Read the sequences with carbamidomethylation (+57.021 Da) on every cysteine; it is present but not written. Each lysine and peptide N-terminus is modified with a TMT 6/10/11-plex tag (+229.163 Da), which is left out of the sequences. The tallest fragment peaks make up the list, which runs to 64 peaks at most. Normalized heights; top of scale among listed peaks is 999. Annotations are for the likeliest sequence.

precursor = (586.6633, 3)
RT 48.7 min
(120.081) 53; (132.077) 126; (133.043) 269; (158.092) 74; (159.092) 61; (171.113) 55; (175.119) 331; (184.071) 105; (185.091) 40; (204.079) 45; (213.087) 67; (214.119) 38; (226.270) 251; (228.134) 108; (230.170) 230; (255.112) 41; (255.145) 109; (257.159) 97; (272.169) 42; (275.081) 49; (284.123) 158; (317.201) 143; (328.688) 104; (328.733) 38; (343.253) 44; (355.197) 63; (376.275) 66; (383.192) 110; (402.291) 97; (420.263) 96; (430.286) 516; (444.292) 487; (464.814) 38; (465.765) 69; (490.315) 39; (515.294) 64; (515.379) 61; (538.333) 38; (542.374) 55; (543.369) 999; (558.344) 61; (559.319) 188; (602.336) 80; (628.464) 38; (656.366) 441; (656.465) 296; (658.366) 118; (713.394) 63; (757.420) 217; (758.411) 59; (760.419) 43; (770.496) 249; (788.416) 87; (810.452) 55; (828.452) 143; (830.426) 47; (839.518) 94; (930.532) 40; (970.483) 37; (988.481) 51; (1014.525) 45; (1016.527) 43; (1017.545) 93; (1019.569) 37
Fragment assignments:
m/z 543.369: b3
m/z 430.286: b2
m/z 444.292: y4
m/z 656.366: y6
m/z 175.119: y1
m/z 133.043: imm C(cam)
m/z 770.496: b5
m/z 230.170: tag ion
m/z 757.420: y7
m/z 559.319: y5
m/z 284.123: PDA internal
m/z 828.452: y8
m/z 317.201: b1
m/z 383.192: PDAV internal
m/z 228.134: LN internal
m/z 328.688: y6^2
m/z 257.159: y2-17
m/z 402.291: a2
m/z 158.092: y1-17
m/z 213.087: PD internal
m/z 515.379: a3
m/z 171.113: AV internal
m/z 810.452: y8-18
m/z 988.481: y9
m/z 275.081: NC internal
m/z 930.532: b6
m/z 185.091: PD-28 internal
m/z 970.483: y9-18
Peptide candidates:
- SILLNCATPDAVVR 99%
Calculated monoisotopic mass: 1756.9708 Da; Precursor error: -1.6 ppm; Share of listed intensity explained: 67%; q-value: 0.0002; Protein's organism: Homo sapiens

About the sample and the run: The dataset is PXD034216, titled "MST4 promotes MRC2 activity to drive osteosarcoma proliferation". The sample material stems from Homo sapiens. Recorded for this sample: strain: SaOS-2; material: osteosarcoma cells; tmt mix: MST4 overexpression and empty vector control, three replicates each. The protease used was trypsin. Instrument and fragmentation method: Orbitrap Fusion, HCD.